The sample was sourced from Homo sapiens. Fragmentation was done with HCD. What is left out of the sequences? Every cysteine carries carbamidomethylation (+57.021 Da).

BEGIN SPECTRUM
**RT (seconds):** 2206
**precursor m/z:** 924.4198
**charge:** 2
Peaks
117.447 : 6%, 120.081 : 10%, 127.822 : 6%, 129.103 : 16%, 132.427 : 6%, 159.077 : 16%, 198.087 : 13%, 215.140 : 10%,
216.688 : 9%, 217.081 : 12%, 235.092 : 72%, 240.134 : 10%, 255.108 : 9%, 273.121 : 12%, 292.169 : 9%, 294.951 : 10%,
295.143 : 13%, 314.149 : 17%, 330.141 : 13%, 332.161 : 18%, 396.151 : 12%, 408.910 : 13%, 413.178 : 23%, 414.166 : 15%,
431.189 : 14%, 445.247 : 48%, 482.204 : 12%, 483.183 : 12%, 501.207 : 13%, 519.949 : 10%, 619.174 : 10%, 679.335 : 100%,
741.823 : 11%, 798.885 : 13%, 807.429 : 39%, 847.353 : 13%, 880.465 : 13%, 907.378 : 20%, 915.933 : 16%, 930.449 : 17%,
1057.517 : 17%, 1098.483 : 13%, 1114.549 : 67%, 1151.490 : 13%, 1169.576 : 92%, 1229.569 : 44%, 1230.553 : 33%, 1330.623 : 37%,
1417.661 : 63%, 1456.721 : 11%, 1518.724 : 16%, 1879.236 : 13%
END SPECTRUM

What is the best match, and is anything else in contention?
1. GTGNTSTDGSYKPSFLTD	99%

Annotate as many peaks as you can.
235.09 is y_2; 679.34 is y_6; 807.43 is y_7; 1057.52 is y_9; 1114.55 is y_10; 1229.57 is y_11; 1330.62 is y_12; 1417.66 is y_13; 1518.72 is y_14; 159.08 is b_2; 330.14 is b_4; 431.19 is b_5; 217.08 is y_2-H2O; 198.09 is b_3-H2O; 413.18 is b_5-H2O; 414.17 is b_5-NH3; 1151.49 is b_12-H2O; 741.82 is b_15-H2O 2+; 215.14 is internal LT; 255.11 is internal TGN-H2O; 273.12 is internal TGN; 292.17 is internal YK; 314.15 is internal PSF-H2O; 332.16 is internal PSF; 445.25 is internal PSFL; 120.08 is immonium F

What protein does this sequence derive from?
Aryl hydrocarbon receptor nuclear translocator (ARNT, P27540), residues 144 to 161.

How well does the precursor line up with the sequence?
theoretical_mz=924.4183; error=+1.6 ppm.